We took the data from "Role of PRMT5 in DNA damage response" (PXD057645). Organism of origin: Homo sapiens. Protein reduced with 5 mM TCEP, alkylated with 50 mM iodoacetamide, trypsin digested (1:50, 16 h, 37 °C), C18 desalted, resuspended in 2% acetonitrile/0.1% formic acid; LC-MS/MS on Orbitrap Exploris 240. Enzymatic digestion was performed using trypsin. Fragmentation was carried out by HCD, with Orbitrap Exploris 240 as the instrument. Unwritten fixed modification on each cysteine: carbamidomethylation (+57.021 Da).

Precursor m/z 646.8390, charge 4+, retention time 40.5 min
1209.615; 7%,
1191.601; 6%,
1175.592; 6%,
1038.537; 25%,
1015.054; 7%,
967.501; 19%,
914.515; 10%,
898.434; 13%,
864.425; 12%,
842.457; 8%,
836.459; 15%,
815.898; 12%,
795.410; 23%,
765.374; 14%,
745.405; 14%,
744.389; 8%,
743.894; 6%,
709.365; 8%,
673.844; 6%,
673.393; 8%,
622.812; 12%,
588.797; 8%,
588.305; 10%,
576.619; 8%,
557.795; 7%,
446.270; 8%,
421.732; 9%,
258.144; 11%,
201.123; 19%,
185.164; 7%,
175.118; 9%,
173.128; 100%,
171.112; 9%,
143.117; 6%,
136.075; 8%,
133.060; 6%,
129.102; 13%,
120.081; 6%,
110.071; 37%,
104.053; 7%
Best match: SLGLVDRNNEPLTHAMYNLASLR, probability 0.90
PTMs: none
Elemental formula: C111H182N34O35S
Error: +1.6 ppm
Share of listed intensity explained: 63%
Observed mass: 2583.327 Da
Marked peaks: {"y1": 175.118, "y4": 446.270, "y6": 673.393, "y7": 836.459, "y8": 967.501, "y9": 1038.537, "y10": 1175.592, "y10^2": 588.305, "y13^2": 743.894, "y21^3": 795.410, "b2": 201.123, "b3": 258.144, "a2": 173.128, "internal LG-CO": 143.117, "internal LG": 171.112, "immonium M": 104.053, "immonium H": 110.071, "immonium Y": 136.075, "y13^2+i": 744.389}